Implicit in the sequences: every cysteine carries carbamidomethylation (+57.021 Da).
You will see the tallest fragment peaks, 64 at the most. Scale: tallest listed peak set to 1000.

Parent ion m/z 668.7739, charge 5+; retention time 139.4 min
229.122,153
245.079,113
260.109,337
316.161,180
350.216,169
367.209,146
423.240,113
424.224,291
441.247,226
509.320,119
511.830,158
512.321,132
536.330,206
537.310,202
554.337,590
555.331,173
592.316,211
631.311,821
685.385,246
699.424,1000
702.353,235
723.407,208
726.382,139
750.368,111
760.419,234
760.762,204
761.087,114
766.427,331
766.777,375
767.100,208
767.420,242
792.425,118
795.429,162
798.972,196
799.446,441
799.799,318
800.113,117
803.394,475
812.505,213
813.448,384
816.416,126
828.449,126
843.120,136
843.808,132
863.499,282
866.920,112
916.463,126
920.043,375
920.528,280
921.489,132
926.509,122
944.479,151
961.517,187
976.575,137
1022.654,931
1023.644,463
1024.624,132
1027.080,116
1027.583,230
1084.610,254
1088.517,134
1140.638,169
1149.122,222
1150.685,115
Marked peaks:
  699.424 y_6
  1022.654 y_9
  554.337 b_6
  799.446 y_21+++
  920.043 y_16++
  260.109 int(MQ)
  766.427 y_20+++
  424.224 b_5-NH3
  863.499 y_15++
  1084.610 y_19++
  1027.583 y_18++ isotope
  441.247 b_5
  1149.122 y_20++
  812.505 y_7
  723.407 y_19+++
  536.330 b_6-H2O
  537.310 b_6-NH3
  798.972 y_14++
  1140.638 y_20-NH3++
  350.216 y_6++
  795.429 b_8-H2O
  511.830 y_9++
  944.479 b_9
  367.209 int(HTK)
  976.575 y_17++
  843.120 y_22+++
  1027.080 y_18++
  423.240 b_5-H2O
  245.079 int(ED)
Peptide call: QAALGIMQMVEDTLIEHAHTKPLLPSQLVR [90%]
Mods: none
Precursor error: +14.6 ppm
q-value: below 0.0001
Species: Homo sapiens
Measured neutral mass: 3338.833 Da

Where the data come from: Species sampled: Homo sapiens. Sample details: strain: HK-2; material: cells; treatment: sodium oxalate. Proteolysis: trypsin. For these measurements the instrument was Q Exactive and fragmentation was done by HCD.